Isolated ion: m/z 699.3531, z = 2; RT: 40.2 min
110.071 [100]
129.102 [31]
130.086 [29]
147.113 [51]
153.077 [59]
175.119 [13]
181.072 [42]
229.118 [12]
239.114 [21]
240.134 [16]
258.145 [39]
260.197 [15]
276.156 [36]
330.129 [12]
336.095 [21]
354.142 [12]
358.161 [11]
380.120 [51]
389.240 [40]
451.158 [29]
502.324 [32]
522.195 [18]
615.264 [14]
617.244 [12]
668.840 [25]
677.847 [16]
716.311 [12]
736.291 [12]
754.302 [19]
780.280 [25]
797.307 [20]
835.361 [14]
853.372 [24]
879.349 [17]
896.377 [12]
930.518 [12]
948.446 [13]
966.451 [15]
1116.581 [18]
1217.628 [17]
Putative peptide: (carb)-HTDAAEEVLLEK (99%)
Formula: C59H96N16O23
Calculated mass: 1396.6834 Da
Precursor error: +5.9 ppm
Share of listed intensity explained: 58%
Backbone bonds with an ion: 8 of 11
Precursor neutral mass: 1396.692 Da
Order taken from the database: D3-A4, A5-E7
Ions assigned: 110.071 = immonium H; 129.102 = y1-H2O; 130.086 = y1-NH3; 147.113 = y1; 153.077 = a1; 181.072 = b1; 229.118 = int EV; 258.145 = y2-H2O; 276.156 = y2; 330.129 = int AEE; 358.161 = int EEV; 389.240 = y3; 502.324 = y4; 797.307 = b7; 896.377 = b8; 930.518 = y8; 1116.581 = y10; 1217.628 = y11

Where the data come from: Organism(s): Homo sapiens. The digestion used trypsin. How were the ions fragmented? By HCD.